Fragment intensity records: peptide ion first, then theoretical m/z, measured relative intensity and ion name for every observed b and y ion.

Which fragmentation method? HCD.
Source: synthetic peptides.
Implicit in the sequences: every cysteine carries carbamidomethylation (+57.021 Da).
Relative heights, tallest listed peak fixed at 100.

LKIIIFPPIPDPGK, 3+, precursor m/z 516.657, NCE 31
147.113 4 y1
204.134 4 y2
242.186 4 b2
257.137 7 y5++
301.187 100 y3
355.270 4 b3
362.205 2 y7++
364.757 2 b6++
410.732 32 y8++
413.283 17 b7++
416.214 2 y4
461.810 2 b8++
468.354 7 b4
513.267 62 y5
581.438 9 b5
626.351 6 y6
723.404 44 y7
728.507 45 b6
820.456 18 y8
825.560 6 b7
1035.697 2 b9

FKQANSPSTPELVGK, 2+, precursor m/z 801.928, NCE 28
147.113 12 y1
204.134 79 y2
276.171 70 b2
303.203 41 y3
387.201 4 b7++
404.229 54 b3
416.287 21 y4
464.261 4 y9++
475.266 25 b4
507.777 1 y10++
545.329 3 y5
589.309 18 b5
594.288 10 b11++
642.382 68 y6
650.830 10 b12++
664.346 15 y13++
676.341 32 b6
700.364 5 b13++
728.394 31 y14++
743.430 11 y7
773.394 2 b7
830.462 8 y8
860.426 4 b8
927.515 100 y9
961.474 21 b9
1014.547 49 y10
1128.589 46 y11
1187.569 11 b11
1199.627 56 y12
1300.653 15 b12
1327.685 32 y13
1399.722 22 b13
1456.743 4 b14

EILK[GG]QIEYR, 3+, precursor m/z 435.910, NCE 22
175.119 3 y1
243.134 8 b2
290.658 5 y4++
338.182 21 y2
354.687 6 y5++
363.711 1 b5++
467.225 100 y3
475.756 32 y6++
532.298 47 y7++
580.309 64 y4
588.840 2 y8++
726.414 4 b5

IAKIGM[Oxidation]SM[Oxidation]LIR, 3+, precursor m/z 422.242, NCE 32
175.119 100 y1
185.128 32 b2
288.203 47 y2
313.223 66 b3
391.699 6 y6++
401.287 91 y3
420.209 2 y7++
426.307 9 b4
483.329 4 b5
540.799 57 y9++
548.323 19 y4
576.317 81 y10++
630.364 4 b6
635.354 43 y5
717.396 6 b7
782.390 8 y6
839.411 89 y7
864.432 4 b8
952.495 55 y8

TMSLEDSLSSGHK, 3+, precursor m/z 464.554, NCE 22
147.113 1 y1
233.095 12 b2
258.132 1 y5++
320.127 2 b3
358.190 2 y7++
428.225 2 y4
480.225 7 y9++
515.257 11 y5
536.767 7 y10++
580.283 100 y11++
628.341 2 y6
645.803 9 y12++
715.373 3 y7
764.313 1 b7
830.400 6 y8
959.443 9 y9

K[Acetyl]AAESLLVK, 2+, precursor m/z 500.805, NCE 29
147.113 37 y1
242.150 34 b2
246.181 18 y2
313.187 21 b3
359.265 14 y3
442.230 4 b4
472.349 2 y4
559.381 15 y5
642.346 6 b6
688.424 16 y6
755.430 7 b7
759.461 100 y7
830.498 54 y8
854.498 5 b8

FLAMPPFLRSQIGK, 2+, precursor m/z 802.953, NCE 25
147.113 4 y1
204.134 7 y2
261.160 17 b2
317.218 4 y3
332.197 63 b3
463.237 9 b4
571.838 100 y10++
637.358 19 y11++
672.876 17 y12++
701.389 2 b12++
729.419 6 y13++
729.900 4 b13++
1045.615 15 y9
1142.668 94 y10
1273.708 4 y11
1344.746 9 y12
1401.771 6 b12

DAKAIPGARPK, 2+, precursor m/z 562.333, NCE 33
147.113 3 y1
187.071 2 b2
315.166 7 b3
386.203 35 b4
469.301 10 y9++
499.287 28 b5
504.819 7 y10++
528.325 3 y5
625.378 100 y6
738.462 16 y7
809.499 24 y8

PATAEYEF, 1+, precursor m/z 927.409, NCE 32
166.086 4 y1
169.097 46 b2
270.145 91 b3
295.129 5 y2
341.182 53 b4
458.192 6 y3
470.225 100 b5
633.288 26 b6
762.330 15 b7

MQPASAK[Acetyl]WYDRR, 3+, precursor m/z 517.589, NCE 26
260.106 9 b2
331.220 3 y2
562.286 2 y8++
597.804 3 y9++
646.331 100 y10++
710.360 3 y11++

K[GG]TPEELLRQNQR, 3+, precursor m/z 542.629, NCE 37
175.119 4 y1
344.193 2 b2
417.220 1 y3
464.278 5 y7++
528.799 9 y8++
545.279 3 y4
593.320 6 y9++
641.847 100 y10++
692.371 13 y11++

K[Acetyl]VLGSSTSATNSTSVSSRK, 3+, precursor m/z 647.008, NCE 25
270.181 22 b2
383.265 8 b3
706.852 4 y14++
750.368 7 y15++
778.879 40 y16++
835.421 100 y17++
884.955 7 y18++

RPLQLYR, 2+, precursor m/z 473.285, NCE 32
175.119 65 y1
248.156 7 b4++
254.161 6 b2
304.698 2 b5++
338.182 6 y2
367.245 6 b3
386.229 1 b6++
395.235 21 y6++
451.266 7 y3
495.304 27 b4
579.325 15 y4
608.388 37 b5
692.409 15 y5
771.451 32 b6
789.462 100 y6